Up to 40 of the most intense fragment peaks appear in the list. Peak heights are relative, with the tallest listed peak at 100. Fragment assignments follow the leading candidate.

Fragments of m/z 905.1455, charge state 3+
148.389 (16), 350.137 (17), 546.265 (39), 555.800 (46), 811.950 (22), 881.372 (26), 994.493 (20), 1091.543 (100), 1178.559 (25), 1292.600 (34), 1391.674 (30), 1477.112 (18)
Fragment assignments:
994.493 y8
1091.543 y9
546.265 y9^2
1178.559 y10
1292.600 y11
1391.674 y12
555.800 b10^2
811.950 b15^2
Rank 1: IGVNIQKDQNLVVNSPIEC[Propionamide]NAFAR
Confidence in the match: very weak, 35%

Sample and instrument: The sample under study is from Eubacterium maltosivorans. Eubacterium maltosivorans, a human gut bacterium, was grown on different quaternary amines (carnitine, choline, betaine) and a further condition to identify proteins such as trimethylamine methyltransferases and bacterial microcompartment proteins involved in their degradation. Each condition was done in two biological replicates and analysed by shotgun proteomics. Conditions of this sample: material: cells; medium: basal medium with 2.5 g/L peptone and 2.5 g/L yeast extract; time: late exponential phase. Enzymatic digestion was performed using trypsin. The mass spectrometer used was Orbitrap Exploris 480, with HCD as the fragmentation method.